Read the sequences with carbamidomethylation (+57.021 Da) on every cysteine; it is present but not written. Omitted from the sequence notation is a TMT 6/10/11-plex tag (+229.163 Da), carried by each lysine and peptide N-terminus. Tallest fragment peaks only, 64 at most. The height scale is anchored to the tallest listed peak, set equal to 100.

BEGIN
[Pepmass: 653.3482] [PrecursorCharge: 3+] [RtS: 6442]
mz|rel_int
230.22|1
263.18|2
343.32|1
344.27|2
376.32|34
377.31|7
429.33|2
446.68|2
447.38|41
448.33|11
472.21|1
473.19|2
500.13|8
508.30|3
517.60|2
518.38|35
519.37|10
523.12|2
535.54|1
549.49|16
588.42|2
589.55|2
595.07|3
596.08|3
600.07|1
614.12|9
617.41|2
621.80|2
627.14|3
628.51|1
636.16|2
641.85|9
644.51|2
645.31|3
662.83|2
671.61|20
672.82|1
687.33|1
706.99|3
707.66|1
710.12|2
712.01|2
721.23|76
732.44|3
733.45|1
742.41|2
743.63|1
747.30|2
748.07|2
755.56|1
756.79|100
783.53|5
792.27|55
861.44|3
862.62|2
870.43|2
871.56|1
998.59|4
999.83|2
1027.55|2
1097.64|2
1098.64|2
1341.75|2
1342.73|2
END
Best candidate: DYFSQQVEDVAAK
Estimated confidence: 0.99
Elemental formula: C82[13C]8H138N18[15N]2O28; Theoretical neutral mass: 1957.0199 Da; Error: +1.5 ppm; Share of listed intensity explained: 84%; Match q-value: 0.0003; Order not shown by the fragments: D1-Y2, F3-S4
Fragment ions: 376.32 [y1], 377.31 [y1 M+1], 429.33 [y2-18], 447.38 [y2], 448.33 [y2 M+1], 500.13 [b6^2], 508.30 [b2], 518.38 [y3], 519.37 [y3 M+1], 549.49 [b7^2], 614.12 [b8^2], 617.41 [y4], 671.61 [b9^2], 721.23 [b10^2], 732.44 [y5], 733.45 [y5 M+1], 742.41 [b4], 756.79 [b11^2], 792.27 [b12^2], 861.44 [y6], 870.43 [b5], 871.56 [b5 M+1], 998.59 [b6]

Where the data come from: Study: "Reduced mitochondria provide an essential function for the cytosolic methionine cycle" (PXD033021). Organism: Paratrimastix pyriformis. Experimental condition: material: cells; tmt channels: differential centrifugation subcellular fractions (LOPIT). The digestion used trypsin. Peptides were fragmented with CID and the spectra were recorded on Orbitrap Fusion. The fragment scans are low resolution (about ±0.5 m/z).